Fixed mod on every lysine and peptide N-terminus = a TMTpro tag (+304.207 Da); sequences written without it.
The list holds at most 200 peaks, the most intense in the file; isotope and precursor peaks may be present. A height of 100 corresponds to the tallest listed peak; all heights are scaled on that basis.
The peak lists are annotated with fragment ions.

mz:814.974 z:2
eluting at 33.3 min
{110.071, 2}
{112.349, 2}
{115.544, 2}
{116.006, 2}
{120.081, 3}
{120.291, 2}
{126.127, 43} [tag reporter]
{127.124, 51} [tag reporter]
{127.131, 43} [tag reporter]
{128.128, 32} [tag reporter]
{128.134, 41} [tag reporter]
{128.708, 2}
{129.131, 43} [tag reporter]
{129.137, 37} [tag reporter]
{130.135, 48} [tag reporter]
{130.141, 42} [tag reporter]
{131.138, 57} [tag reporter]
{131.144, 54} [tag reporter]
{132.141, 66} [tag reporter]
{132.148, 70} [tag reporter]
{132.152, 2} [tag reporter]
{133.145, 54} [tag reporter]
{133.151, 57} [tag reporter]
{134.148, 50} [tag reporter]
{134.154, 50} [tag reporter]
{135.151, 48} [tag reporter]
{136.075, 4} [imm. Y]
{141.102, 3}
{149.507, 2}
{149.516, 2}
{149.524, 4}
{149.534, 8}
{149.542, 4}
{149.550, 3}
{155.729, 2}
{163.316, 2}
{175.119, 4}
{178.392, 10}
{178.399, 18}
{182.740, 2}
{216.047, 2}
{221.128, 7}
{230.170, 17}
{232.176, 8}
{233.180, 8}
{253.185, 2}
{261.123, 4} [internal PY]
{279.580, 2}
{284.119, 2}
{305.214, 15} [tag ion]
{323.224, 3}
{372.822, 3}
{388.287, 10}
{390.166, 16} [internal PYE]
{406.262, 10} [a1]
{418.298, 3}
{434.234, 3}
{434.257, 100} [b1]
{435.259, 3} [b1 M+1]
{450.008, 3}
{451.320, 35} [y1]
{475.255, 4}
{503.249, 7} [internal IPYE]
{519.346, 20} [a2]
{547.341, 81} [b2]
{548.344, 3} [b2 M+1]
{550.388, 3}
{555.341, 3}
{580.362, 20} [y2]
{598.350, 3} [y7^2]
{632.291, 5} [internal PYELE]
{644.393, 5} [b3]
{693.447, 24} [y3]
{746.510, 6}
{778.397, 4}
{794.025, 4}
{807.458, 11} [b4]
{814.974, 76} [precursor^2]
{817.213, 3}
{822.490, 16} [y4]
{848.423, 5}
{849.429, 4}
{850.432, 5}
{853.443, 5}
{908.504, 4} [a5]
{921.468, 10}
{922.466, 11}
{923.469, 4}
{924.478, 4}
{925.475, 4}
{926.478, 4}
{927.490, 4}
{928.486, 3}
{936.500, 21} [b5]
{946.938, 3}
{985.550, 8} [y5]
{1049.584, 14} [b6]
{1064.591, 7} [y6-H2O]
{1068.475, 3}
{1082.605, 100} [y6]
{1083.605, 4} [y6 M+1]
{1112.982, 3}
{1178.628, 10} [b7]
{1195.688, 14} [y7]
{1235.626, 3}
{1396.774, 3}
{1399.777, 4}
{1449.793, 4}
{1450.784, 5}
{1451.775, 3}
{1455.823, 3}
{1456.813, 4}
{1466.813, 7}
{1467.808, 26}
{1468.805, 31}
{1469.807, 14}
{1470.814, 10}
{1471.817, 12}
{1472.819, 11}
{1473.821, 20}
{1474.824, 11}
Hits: {"EIPYELEK": "99%"}
Formula: C63[13C]14H123N11[15N]4O22 | Backbone bonds with an ion: 7 of 7 | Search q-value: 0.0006 | Protein: Serine hydroxymethyltransferase, mitochondrial (SHM1, P37292) | Protein's organism: Saccharomyces cerevisiae | Measured neutral mass: 1627.933 Da | Order not shown by the fragments: none

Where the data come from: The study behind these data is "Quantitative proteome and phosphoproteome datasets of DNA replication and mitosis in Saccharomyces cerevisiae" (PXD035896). Material from Saccharomyces cerevisiae was analysed. Cells harvested by centrifugation, rinsed with 20% TCA, digested, TMT-labelled and multiplexed; proteome and phosphopeptide-enriched fractions analysed on Orbitrap Fusion Lumos and Orbitrap Eclipse. The sample: strain: W303; material: cells; genotype: wild type; medium: YEPD (yeast extract, peptone, glucose); method: TMT isobaric labelling. The proteins underwent trypsin digestion. The technique used to fragment the peptides was HCD.